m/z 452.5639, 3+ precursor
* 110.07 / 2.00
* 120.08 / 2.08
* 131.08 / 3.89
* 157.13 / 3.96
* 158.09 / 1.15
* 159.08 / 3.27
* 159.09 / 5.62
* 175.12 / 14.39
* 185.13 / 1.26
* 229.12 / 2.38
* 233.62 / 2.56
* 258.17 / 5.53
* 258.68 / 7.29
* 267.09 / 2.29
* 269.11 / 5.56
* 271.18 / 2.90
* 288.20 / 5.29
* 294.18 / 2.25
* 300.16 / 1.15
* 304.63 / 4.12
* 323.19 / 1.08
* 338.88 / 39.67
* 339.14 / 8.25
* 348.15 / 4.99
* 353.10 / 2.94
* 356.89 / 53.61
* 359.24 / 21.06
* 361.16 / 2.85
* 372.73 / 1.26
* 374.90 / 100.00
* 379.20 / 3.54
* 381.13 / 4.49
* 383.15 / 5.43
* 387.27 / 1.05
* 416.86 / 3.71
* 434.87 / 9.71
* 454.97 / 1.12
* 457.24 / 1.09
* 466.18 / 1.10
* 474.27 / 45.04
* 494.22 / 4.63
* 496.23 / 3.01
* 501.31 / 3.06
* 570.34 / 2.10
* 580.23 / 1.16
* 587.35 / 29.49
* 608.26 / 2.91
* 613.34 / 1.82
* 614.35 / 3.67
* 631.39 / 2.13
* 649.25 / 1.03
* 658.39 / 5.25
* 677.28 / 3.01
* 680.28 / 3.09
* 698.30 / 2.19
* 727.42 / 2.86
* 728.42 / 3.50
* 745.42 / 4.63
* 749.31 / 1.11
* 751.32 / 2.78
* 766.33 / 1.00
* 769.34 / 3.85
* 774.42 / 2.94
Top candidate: MHNLN(deam)SALDALR (prob. 98%)
Molecular formula: C56H94N18O19S
Calculated monoisotopic mass: 1354.6663 Da
Mass error: +2.6 ppm
Explained intensity: 34%
Backbone bonds with an ion: 10 of 11
Organism: Homo sapiens
Observed mass: 1354.670 Da
Stretches of unproven order: M1-H2
Assignments: immonium H = 110.07; y1-NH3 = 158.09; y1 = 175.12; b2 = 269.11; y2-NH3 = 271.18; y2 = 288.20; y5^2+ = 294.18; ALD internal = 300.16; y3 = 359.24; b3 = 383.15; y4-NH3 = 457.24; y4 = 474.27; b4 = 496.23; y5 = 587.35; y6 = 658.39; b6-H2O = 680.28; b6 = 698.30; y7-H2O = 727.42; y7 = 745.42; b7-H2O = 751.32; b7 = 769.34

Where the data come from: Biological source: Homo sapiens. The sample was digested using trypsin. Fragmentation method: HCD.